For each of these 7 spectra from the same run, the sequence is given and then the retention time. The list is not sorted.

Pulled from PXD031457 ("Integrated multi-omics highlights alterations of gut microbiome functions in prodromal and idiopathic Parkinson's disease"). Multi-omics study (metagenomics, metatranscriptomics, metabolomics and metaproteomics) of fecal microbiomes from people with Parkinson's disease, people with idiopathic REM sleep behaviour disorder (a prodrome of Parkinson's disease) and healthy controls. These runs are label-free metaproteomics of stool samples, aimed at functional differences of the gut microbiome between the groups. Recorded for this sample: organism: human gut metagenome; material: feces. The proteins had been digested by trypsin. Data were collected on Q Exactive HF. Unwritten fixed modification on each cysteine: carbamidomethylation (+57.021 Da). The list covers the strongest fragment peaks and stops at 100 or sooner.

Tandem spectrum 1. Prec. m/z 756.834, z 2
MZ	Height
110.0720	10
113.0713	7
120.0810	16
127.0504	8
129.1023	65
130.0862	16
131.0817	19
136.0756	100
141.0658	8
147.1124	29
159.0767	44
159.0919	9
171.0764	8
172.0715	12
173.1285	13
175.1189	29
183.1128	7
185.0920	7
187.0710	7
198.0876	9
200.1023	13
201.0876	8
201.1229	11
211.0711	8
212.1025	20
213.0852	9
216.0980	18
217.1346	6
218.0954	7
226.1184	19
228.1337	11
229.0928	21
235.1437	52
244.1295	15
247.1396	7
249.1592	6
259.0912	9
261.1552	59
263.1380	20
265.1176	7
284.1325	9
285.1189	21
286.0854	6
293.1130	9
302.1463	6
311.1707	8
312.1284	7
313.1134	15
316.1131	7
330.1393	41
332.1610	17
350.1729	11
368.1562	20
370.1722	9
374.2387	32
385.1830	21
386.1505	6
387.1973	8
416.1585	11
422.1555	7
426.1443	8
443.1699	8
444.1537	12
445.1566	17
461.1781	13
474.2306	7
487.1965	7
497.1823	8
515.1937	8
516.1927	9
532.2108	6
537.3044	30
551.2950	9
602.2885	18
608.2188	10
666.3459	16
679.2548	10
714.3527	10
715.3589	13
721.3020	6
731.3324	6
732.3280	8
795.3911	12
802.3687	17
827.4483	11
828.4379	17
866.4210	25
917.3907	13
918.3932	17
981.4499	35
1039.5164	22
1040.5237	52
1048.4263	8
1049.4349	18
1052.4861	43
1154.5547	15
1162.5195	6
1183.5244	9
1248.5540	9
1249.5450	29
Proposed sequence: TGGNMADAEEYLNK [99%]
Assigned peaks: 136.08 Imm-Y; 129.10 y1-H2O; 261.16 y2; 159.08 b2; 1052.49 y9; 330.14 b4; 981.45 y8; 374.24 y3; 537.30 y4; 147.11 y1; 866.42 y7; 229.09 int. GGN; 131.08 a2; 216.10 b3; 445.16 int. DAEE; 130.09 y1-NH3; 666.35 y5; 313.11 b4-NH3; 244.13 y2-NH3; 461.18 b5; 795.39 y6; 444.15 b5-NH3; 1183.52 y10; 198.09 b3-H2O; 515.19 b6-NH3; 443.17 b5-H2O; 141.07 b2-H2O; 312.13 b4-H2O; 316.11 int. DAE; 422.16 int. EEY; 532.21 b6; 302.15 a4
Retention time: 63.7 min

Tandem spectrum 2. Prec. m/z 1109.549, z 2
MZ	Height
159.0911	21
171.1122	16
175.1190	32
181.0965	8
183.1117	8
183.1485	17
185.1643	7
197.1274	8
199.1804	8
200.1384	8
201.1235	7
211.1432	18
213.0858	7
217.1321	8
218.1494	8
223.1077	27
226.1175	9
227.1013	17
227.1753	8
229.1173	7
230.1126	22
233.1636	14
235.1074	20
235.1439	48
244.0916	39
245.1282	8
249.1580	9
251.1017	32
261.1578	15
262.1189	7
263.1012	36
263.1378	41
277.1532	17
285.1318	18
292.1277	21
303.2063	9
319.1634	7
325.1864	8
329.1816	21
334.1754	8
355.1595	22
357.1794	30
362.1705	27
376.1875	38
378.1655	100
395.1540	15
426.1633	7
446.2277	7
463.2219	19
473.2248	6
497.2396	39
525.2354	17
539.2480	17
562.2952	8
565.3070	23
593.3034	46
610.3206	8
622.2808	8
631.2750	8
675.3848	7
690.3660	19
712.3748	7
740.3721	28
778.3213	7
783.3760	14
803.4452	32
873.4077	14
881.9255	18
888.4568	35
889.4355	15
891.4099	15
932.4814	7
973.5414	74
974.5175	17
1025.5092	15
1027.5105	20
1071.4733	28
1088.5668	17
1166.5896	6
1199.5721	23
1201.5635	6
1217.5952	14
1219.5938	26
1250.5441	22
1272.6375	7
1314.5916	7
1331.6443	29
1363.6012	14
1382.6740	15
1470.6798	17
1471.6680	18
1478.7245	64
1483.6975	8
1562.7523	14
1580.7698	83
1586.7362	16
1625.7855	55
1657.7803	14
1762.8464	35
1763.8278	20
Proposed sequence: GADLVHFFNEDGLGAIVNSSR [99%]
Assigned peaks: 973.54 y10; 1478.72 y14; 1625.79 y15; 593.30 b6; 244.09 b3; 1762.85 y16; 803.45 y8; 175.12 y1; 357.18 b4; 1331.64 y13; 740.37 b7; 565.31 a6; 329.18 a4; 463.22 y4; 881.93 y16(2+); 1088.57 y11; 873.41 y16-NH3(2+); 1217.60 y12; 245.13 y2-NH3; 562.30 y5; 712.37 a7; 675.38 y6
Retention time: 113.7 min

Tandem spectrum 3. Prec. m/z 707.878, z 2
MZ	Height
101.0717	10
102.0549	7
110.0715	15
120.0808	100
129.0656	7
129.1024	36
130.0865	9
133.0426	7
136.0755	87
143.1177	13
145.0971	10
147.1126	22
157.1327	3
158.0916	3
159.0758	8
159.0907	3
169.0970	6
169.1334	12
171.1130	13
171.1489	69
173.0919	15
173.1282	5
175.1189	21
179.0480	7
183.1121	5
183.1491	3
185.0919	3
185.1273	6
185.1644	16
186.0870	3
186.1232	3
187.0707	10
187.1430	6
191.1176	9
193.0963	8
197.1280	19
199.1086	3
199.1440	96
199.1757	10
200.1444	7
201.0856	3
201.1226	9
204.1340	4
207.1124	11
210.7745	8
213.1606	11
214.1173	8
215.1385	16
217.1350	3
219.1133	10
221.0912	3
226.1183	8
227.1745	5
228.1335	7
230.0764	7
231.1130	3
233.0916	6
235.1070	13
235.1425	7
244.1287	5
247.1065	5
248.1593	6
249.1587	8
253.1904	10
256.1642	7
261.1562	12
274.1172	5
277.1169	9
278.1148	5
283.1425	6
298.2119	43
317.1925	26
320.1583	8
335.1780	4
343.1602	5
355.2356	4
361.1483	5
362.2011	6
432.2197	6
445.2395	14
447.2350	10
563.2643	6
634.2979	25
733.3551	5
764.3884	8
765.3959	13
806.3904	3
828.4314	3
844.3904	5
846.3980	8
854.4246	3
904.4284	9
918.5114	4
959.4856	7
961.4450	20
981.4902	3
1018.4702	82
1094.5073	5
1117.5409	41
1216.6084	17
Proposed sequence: VVVVGGGNVAMDAAR [99%]
Assigned peaks: 199.14 b2; 1018.47 y11; 171.15 a2; 298.21 b3; 1117.54 y12; 317.19 y3; 634.30 y6; 175.12 y1; 961.45 y10; 1216.61 y13; 904.43 y9; 214.12 int. VGG; 256.16 int. VVG; 563.26 y5; 432.22 y4; 355.24 int. VVVG; 158.09 y1-NH3
Retention time: 61.5 min

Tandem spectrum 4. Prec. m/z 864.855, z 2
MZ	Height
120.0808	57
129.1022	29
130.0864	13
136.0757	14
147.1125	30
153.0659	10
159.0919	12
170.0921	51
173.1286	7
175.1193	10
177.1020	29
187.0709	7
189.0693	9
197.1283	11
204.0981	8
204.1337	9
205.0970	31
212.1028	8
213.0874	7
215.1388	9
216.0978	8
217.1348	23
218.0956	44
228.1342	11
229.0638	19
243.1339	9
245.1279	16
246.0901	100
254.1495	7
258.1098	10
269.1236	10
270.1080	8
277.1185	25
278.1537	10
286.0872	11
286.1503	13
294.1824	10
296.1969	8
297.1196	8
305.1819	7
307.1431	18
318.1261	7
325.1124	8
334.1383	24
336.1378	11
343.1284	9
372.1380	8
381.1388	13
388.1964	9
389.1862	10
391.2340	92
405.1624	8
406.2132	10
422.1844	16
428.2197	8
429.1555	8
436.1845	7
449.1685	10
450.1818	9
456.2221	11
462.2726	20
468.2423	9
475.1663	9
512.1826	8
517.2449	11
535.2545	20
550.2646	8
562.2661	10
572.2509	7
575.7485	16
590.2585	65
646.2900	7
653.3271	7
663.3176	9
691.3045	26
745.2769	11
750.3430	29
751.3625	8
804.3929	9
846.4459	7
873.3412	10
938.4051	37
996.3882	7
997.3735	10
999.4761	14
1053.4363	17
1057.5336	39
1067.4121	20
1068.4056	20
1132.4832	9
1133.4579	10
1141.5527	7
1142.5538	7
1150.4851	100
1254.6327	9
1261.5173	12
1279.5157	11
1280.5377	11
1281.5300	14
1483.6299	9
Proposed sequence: NMGFEPDGMSQEQMK [99%]
Assigned peaks: 1150.49 y10; 246.09 b2; 120.08 Imm-F; 218.10 a2; 938.41 y8; 147.11 y1; 129.10 y1-H2O; 750.34 y6; 334.14 int. GFE; 535.25 y4; 229.06 b2-NH3; 1053.44 y9; 422.18 a4; 575.75 y10(2+); 130.09 y1-NH3; 1261.52 y11-H2O; 517.24 y4-H2O; 1279.52 y11; 336.14 int. MGF; 286.09 b3-NH3; 278.15 y2; 389.19 y3-NH3; 1133.46 y10-NH3; 406.21 y3; 663.32 y5; 1483.63 y13; 450.18 b4; 1132.48 y10-H2O; 270.11 int. PDG; 646.29 y5-NH3
Retention time: 64.8 min

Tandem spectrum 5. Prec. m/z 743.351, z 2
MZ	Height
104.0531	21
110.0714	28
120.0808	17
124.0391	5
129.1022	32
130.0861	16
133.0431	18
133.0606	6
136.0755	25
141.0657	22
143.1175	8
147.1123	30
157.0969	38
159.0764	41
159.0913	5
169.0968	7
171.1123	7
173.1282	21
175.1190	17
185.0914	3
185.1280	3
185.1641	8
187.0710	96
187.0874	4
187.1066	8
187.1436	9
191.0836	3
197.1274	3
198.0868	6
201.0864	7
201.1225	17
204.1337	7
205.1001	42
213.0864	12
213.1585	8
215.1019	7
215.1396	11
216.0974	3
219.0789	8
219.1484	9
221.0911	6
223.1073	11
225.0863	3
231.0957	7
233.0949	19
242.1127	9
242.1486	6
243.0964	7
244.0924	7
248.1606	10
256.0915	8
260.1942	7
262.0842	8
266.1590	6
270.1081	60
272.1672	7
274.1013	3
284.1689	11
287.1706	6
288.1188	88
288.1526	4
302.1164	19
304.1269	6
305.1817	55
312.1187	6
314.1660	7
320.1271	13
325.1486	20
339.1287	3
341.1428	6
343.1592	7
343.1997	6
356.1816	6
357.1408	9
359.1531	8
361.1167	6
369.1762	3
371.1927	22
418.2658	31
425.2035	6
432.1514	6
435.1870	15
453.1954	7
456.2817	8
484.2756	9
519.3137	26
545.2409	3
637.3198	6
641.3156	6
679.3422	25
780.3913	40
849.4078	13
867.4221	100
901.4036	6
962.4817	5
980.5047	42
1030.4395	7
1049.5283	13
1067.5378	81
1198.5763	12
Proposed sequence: GETMSLSTCTLGTK [99%]
Assigned peaks: 867.42 y8; 187.07 b2; 288.12 b3; 1067.54 y10; 270.11 b3-H2O; 305.18 y3; 205.10 int. TM-CO; 980.50 y9; 159.08 a2; 780.39 y7; 129.10 y1-H2O; 418.27 y4; 147.11 y1; 519.31 y5; 679.34 y6; 173.13 int. SL-CO; 104.05 Imm-M; 302.12 int. TMS-H2O; 233.09 int. TM; 133.04 Imm-C(cam); 201.12 int. SL; 130.09 y1-NH3; 849.41 y8-H2O; 1049.53 y10-H2O; 320.13 int. TMS; 213.09 int. ET-H2O; 1198.58 y11; 215.14 int. TL; 248.16 y2; 187.14 int. TL-CO; 219.08 int. MS; 143.12 int. LG-CO; 262.08 int. TC; 231.10 int. ET; 171.11 int. LG; 641.32 y12-H2O(2+); 287.17 y3-H2O; 288.15 y3-NH3; 197.13 int. TL-H2O; 191.08 int. MS-CO
Retention time: 60.1 min

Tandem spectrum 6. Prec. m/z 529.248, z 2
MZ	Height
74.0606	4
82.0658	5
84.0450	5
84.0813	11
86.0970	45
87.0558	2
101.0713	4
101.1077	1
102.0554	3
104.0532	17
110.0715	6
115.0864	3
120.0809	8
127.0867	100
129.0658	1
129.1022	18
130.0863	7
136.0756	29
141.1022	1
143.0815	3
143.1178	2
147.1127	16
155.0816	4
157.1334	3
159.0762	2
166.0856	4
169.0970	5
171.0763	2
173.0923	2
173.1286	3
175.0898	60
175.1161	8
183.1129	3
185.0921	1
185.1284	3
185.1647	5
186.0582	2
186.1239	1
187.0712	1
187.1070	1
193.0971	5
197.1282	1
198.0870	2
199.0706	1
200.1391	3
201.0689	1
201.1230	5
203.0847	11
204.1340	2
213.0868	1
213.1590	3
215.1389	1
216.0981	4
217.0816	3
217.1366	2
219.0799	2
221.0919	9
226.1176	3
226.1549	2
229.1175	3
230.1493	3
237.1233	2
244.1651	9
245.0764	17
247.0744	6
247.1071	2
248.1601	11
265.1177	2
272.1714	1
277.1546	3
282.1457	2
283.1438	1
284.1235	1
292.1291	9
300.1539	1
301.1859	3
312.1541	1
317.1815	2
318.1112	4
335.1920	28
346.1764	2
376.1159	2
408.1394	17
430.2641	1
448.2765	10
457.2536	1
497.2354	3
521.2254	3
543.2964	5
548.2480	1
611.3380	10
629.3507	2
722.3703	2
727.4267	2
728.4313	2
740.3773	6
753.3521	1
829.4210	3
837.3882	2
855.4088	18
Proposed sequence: AMDEYLSTK [99%]
Assigned peaks: 175.09 a2; 86.10 Imm-L/I; 136.08 Imm-Y; 335.19 y3; 129.10 y1-H2O; 855.41 y7; 245.08 int. DE; 408.14 int. DEY; 104.05 Imm-M; 147.11 y1; 203.08 b2; 248.16 y2; 84.08 Imm-K-NH3; 448.28 y4; 611.34 y5; 130.09 y1-NH3; 247.07 int. MD; 740.38 y6; 201.12 int. LS; 84.05 Imm-E-H2O; 74.06 Imm-T; 318.11 b3; 230.15 y2-H2O; 183.11 int. LS-H2O; 173.13 int. LS-CO; 217.08 int. DE-CO; 277.15 int. YL; 521.23 int. DEYL; 102.06 Imm-E; 722.37 y6-H2O; 219.08 int. MD-CO; 376.12 int. MDE; 317.18 y3-H2O; 101.11 Imm-K; 430.26 y4-H2O
Retention time: 46.1 min

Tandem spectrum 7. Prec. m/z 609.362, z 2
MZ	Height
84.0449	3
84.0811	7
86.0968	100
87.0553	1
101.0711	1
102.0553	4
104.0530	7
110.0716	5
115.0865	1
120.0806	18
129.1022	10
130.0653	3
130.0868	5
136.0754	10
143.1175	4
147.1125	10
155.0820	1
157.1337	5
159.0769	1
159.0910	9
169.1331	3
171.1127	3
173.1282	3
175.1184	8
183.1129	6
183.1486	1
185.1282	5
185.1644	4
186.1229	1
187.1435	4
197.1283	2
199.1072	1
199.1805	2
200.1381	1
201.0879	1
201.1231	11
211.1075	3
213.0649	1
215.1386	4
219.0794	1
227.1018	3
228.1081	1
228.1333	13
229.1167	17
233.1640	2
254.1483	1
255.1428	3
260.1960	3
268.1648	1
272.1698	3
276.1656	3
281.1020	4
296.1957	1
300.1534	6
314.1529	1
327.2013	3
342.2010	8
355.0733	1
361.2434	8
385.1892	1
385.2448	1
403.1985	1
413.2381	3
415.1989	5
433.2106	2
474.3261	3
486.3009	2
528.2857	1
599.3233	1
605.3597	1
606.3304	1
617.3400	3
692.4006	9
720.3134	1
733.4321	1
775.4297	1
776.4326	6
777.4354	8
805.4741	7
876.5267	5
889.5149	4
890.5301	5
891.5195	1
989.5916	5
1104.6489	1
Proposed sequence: IDLAISMITLK [99%]
Assigned peaks: 86.10 Imm-L/I; 229.12 b2; 201.12 a2; 129.10 y1-H2O; 147.11 y1; 692.40 y6; 361.24 y3; 342.20 b3; 84.08 Imm-K-NH3; 805.47 y7; 104.05 Imm-M; 300.15 int. DLA; 876.53 y8; 157.13 int. LA-CO; 989.59 y9; 130.09 y1-NH3; 185.13 int. LA; 215.14 int. IT; 187.14 int. IT-CO; 413.24 b4; 260.20 y2; 474.33 y4; 211.11 b2-H2O; 197.13 int. IT-H2O; 486.30 y9-H2O(2+); 433.21 int. SMIT; 605.36 y5; 403.20 int. AISM; 219.08 int. SM; 385.24 a4
Retention time: 109.0 min